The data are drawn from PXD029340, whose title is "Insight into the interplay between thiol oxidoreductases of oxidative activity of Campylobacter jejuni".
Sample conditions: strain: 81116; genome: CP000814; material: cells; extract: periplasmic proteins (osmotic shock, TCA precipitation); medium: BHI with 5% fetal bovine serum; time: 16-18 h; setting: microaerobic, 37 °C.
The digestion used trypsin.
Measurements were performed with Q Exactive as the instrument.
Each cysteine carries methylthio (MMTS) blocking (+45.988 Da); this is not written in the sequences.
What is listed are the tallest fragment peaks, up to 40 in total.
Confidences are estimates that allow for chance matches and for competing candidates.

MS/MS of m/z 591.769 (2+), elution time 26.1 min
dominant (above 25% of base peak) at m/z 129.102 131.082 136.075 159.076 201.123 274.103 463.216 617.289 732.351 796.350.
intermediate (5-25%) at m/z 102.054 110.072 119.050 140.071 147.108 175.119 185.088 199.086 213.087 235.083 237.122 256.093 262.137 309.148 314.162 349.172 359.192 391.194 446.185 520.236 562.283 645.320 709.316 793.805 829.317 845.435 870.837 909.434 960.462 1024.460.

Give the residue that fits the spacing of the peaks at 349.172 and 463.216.
Observed difference: 114.044. Matching residue: asparagine (N). Residue mass: 114.043.

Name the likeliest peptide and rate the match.
1. SADISM(+15.99)VNSDK, probability 99%

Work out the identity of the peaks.
129.102 = y(1)-H2O, 131.082 = a(2), 159.076 = b(2), 201.123 = internal-IS, 256.093 = b(3)-H2O, 262.137 = y(2), 274.103 = b(3), 349.172 = y(3), 446.185 = y(4)-NH3, 463.216 = y(4), 562.283 = y(5), 645.320 = y(6)-CH4SO, 709.316 = y(6), 732.351 = y(7)-CH4SO, 796.350 = y(7), 845.435 = y(8)-CH4SO, 909.434 = y(8), 960.462 = y(9)-CH4SO, 1024.460 = y(9)